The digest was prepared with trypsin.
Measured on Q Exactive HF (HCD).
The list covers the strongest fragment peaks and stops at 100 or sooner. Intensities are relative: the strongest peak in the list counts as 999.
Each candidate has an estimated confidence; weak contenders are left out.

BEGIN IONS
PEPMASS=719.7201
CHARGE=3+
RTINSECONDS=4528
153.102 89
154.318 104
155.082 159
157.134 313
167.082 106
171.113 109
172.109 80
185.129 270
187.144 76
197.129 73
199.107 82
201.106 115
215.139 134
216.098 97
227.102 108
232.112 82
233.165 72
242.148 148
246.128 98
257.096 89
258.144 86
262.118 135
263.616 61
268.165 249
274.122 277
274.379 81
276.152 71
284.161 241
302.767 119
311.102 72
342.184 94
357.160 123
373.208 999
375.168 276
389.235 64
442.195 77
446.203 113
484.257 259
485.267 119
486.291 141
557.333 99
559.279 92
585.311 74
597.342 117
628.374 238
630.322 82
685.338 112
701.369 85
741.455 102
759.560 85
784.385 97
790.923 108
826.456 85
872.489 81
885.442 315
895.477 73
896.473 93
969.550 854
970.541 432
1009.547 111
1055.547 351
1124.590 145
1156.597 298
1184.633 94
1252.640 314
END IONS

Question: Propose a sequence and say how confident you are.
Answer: IC[+57.0215]TIAPGLFNTPMLAALPEK, 99%

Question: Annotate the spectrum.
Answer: 246.13 a_2 | 258.14 y_2-H2O | 268.17 internal PGL | 274.12 b_2 | 276.15 y_2 | 342.18 internal PML | 357.16 b_3-H2O | 373.21 y_3 | 375.17 b_3 | 446.20 internal C[+57.0215]TIA | 484.26 internal PMLAA | 485.27 y_9²⁺ | 486.29 y_4 | 557.33 y_5 | 597.34 internal PMLAAL | 628.37 y_6 | 630.32 internal PGLFNT | 741.46 y_7 | 790.92 y_15-H2O²⁺ | 826.46 b_8 | 872.49 y_8 | 969.55 y_9 | 1184.63 y_11

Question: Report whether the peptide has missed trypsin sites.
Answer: It has none.

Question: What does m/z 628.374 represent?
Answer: The ion observed at m/z 628.374 is y_6. It represents the last 6 residues (AALPEK), charge 1+.

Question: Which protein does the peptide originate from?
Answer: 3-hydroxyacyl-CoA dehydrogenase type-2 (scu, O18404), residues 187 to 206.